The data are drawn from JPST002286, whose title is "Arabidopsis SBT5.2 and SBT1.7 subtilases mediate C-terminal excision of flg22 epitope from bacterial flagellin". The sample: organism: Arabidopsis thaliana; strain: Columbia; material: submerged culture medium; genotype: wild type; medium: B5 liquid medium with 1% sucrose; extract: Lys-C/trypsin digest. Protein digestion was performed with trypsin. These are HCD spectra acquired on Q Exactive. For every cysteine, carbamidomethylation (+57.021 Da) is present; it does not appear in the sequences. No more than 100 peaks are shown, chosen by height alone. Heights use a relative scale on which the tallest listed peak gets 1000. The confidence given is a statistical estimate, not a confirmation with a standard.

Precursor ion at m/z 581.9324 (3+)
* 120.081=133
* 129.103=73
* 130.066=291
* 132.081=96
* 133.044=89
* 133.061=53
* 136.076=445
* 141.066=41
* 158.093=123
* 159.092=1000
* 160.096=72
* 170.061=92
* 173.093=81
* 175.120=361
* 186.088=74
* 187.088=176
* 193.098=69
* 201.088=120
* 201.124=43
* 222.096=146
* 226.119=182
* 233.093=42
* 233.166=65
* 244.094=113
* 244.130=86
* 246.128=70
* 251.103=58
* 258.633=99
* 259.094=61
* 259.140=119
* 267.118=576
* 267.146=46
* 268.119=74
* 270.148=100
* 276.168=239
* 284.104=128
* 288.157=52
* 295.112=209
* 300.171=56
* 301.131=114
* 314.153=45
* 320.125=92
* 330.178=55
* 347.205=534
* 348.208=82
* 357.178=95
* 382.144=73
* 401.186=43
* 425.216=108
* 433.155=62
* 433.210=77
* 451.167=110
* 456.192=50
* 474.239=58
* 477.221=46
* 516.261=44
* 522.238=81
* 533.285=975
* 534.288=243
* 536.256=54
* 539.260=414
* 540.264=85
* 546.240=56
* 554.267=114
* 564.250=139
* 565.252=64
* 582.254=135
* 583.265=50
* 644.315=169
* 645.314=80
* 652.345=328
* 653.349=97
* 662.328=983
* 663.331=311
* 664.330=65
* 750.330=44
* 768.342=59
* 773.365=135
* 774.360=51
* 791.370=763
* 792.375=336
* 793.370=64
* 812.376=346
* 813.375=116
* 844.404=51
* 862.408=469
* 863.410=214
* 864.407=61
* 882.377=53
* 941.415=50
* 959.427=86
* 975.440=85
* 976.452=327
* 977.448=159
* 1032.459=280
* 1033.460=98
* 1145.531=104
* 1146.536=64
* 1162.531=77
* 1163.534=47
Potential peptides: {"MYSSLWNAEEWATR": 0.99}
Modifications: none
Formula: C78H110N20O24S
Calculated mass: 1742.7723 Da
Identified fragments: 159.092 (immonium W), 662.328 (y5), 533.285 (y4), 791.370 (y6), 267.118 (a2), 347.205 (y3), 862.408 (y7), 136.076 (immonium Y), 175.120 (y1), 792.375 (y6 M+1), 976.452 (y8), 663.331 (y5 M+1), 534.288 (y4 M+1), 276.168 (y2), 863.410 (y7 M+1), 295.112 (b2), 644.315 (y5-H2O), 977.448 (y8 M+1), 564.250 (b5-H2O), 773.365 (y6-H2O), 158.093 (y1-NH3), 201.088 (int(AE)), 259.140 (y2-NH3), 301.131 (int(WN)), 451.167 (b4-H2O), 270.148 (int(SSL-H2O)), 258.633 (y4-NH3²⁺), 959.427 (y8-NH3), 348.208 (y3 M+1), 173.093 (int(AT)), 645.314 (y5-H2O M+1), 1162.531 (y9), 268.119 (a2 M+1), 186.088 (int(NA)), 382.144 (b3), 160.096 (immonium W M+1), 664.330 (y5 M+2), 565.252 (b5-H2O M+1), 864.407 (y7 M+2), 259.094 (int(EE)), 768.342 (b6), 251.103 (int(YS)), 474.239 (int(SSLW)), 300.171 (int(LW)), 330.178 (y3-NH3), 882.377 (b7), 288.157 (int(SSL)), 844.404 (y7-H2O), 1163.534 (y9 M+1), 267.146 (y4²⁺), 750.330 (b6-H2O), 516.261 (y4-NH3), 201.124 (int(SL)), 233.093 (int(YS-H2O))